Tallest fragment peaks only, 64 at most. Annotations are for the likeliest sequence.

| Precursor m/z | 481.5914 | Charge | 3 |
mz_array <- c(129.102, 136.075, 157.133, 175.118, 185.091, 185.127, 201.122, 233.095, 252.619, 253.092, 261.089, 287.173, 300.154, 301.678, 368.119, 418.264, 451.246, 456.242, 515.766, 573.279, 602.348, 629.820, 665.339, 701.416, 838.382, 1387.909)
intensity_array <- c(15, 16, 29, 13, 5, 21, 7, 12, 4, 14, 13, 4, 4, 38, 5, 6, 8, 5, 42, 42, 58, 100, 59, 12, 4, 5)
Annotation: 175.118 is y1 +R, 287.173 is y4(2+) +ELR, 451.246 is y7(2+) +QAE, 515.766 is y8(2+) +E, 573.279 is y9(2+) +D, 629.820 is y10(2+) +L, 665.339 is y11(2+) +A, 185.127 is b2 +LA, 157.133 is a2, 300.154 is int ALD
ID: LALDEQAEELRR
Confidence in the match: confident
PTMs: none | Elemental formula: C60H103N19O22 | Backbone bonds with an ion: 7 of 11 | Source protein: histidine kinase (MSMEG_6130, A0R5B3) | Species: Mycolicibacterium smegmatis | Residues whose order the peaks leave open: Q6-E8, E9-R11

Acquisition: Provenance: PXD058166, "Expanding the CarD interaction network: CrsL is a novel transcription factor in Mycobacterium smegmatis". Species sampled: Mycolicibacterium smegmatis. Recorded for this sample: material: cells; genotype: wild type (untagged); time: stationary phase (24 h); medium: Middlebrook 7H9 with 0.2% glycerol and 0.05% Tween 80; extract: anti-FLAG immunoprecipitation eluate. Cleavage enzyme: trypsin. Tandem mass spectra were obtained on Orbitrap Fusion Lumos by means of HCD fragmentation.